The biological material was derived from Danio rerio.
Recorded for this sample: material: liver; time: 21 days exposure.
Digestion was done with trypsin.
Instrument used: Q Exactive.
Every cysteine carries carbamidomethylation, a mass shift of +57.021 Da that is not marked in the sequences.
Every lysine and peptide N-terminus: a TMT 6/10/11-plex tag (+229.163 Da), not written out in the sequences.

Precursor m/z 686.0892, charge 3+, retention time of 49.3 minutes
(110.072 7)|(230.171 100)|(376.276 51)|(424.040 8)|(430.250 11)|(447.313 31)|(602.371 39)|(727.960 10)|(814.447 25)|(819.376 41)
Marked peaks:
intact tag	230.171
y(1)	376.276
y(3)	602.371
b(6)	814.447
b(2)	430.250
b(10)^2	727.960
Best candidate: AELGVDLGIKPEK
Assignment confidence: 90%
Modifications: only the fixed ones; Monoisotopic mass: 2055.2548 Da; Mass error: -4.4 ppm; Bond coverage: 4 of 12; Protein's organism: Danio rerio; Neutral mass: 2055.246 Da